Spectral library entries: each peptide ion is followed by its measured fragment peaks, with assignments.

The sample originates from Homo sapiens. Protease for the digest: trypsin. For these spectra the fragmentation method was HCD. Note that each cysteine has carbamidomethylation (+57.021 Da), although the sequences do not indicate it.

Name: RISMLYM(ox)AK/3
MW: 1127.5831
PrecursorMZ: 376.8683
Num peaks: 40
104.053 640 M immonium
110.072 167
112.087 77 R-NH3 immonium
120.081 326
129.102 283 y1-H2O
130.086 137 y1-NH3
136.076 679 Y immonium
147.113 216 y1
157.108 88
173.129 127
175.119 75
178.624 90
185.127 89
205.573 85
218.150 346 y2
225.171 83
230.081 306
242.197 93 a2
247.108 111
249.160 85
270.192 260 b2
301.187 283 y3-CH4SO
311.106 174 internal YM(ox)
329.230 192 a3
339.214 270 b3-H2O
357.224 955 b3
365.185 288 y3
382.143 72 internal YM(ox)A
400.267 164
458.255 83
460.270 952 a4
464.250 611 y4-CH4SO
470.255 66 b4-H2O
488.265 999 b4
528.249 730 y4
554.296 119
573.354 127 a5
577.335 272 y5-CH4SO
601.349 124 b5
641.333 201 y5
Conf.: 99%

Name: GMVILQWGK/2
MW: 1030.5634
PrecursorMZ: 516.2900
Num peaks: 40
113.071 502
120.081 238
129.102 556 y1-H2O
136.076 401
137.791 72
146.123 85
147.112 116 y1
157.133 523
161.074 561 a2
175.119 118
185.128 160
185.165 232 internal VI-CO
189.070 739 b2
191.118 80
201.123 124
204.133 95 y2
213.159 126 internal VI
239.092 101
242.150 210 internal LQ
263.139 100
283.652 99
284.008 177
288.136 231 b3
311.489 101
390.212 619 y3
450.562 125
455.966 118
457.446 117
466.959 353
501.240 158 y4-NH3
518.271 390 y4
631.354 999 y5
678.393 573
685.946 118
744.440 724 y6
829.813 126
843.506 500 y7
848.495 599
867.012 160
1062.448 163
Conf.: 99%